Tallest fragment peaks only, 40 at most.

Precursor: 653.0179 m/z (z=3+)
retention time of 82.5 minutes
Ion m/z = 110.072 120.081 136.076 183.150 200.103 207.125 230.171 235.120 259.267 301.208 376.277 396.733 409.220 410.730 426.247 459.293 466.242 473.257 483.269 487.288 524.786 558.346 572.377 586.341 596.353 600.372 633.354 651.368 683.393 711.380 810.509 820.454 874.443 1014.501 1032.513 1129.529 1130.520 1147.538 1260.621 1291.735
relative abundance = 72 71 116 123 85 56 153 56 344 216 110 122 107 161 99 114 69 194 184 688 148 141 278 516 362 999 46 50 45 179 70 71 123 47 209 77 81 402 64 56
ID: (tmt)-AWIPIDGTYDLGPGPR
Probability: 99%
PTMs: a TMT 6/10/11-plex tag on the N-terminus | Theoretical neutral mass: 1956.0308 Da | Precursor mass error: +0.5 ppm | Backbone bonds with an ion: 11 of 15 | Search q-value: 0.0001 | Order not shown by the fragments: G7-T8, P13-R16
Marked peaks: b3 600.372, b2 487.288, y11 1147.538, y6 596.353, a3 572.377, b1 301.208, y10 1032.513, y5 483.269, y7 711.380, whole tag 230.171, y8 874.443, Y immonium 136.076, a2 459.293, y4-NH3 409.220, y4 426.247, y11-NH3 1130.520, y11-H2O 1129.529, b5 810.509, y5-NH3 466.242, y12 1260.621, y10-H2O 1014.501

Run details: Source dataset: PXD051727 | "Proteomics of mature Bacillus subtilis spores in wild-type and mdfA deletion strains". Organism(s): Bacillus subtilis PY79. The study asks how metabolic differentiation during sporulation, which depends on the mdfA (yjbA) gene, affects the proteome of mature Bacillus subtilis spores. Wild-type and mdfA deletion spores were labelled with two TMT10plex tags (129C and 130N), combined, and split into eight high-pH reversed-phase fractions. Sample conditions: strain: PY79; material: mature spores; extract: high pH reversed-phase peptide fraction; fraction: 5. The peptides come from proteins digested with trypsin. Instrument | Orbitrap Fusion.